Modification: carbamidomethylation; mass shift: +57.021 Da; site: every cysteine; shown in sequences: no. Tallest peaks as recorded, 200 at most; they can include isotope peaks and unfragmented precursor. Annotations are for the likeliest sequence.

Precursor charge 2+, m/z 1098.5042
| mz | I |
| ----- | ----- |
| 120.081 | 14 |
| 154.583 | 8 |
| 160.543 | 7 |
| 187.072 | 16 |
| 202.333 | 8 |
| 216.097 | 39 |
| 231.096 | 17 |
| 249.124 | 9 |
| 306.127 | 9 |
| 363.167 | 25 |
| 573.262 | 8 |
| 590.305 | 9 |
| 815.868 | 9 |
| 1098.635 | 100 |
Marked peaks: 120.081 -> Imm-F, 187.072 -> y2-H2O, 216.097 -> b2, 231.096 -> internal-TE, 249.124 -> internal-FT, 306.127 -> y3, 363.167 -> b3, 573.262 -> b5-NH3, 590.305 -> b5, 815.868 -> b13 2+
Suggested sequence: TNFLNMQIDKYM[+15.9949]DLFTEG
Probability: 0.55
Competing matches: TNFLNM[+15.9949]QIDKYMDLFTEG - 0.35
Same sequence; the site is what is uncertain.
Source protein: Probable 2-methylcitrate dehydratase (PDH1, Q12428); Species: Saccharomyces cerevisiae; Neutral mass: 2194.994 Da

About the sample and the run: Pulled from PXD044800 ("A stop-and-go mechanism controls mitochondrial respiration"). Sample: Saccharomyces cerevisiae. Sample details: material: mitochondria. Digestion protease: trypsin. Source instrument: Orbitrap Exploris 480.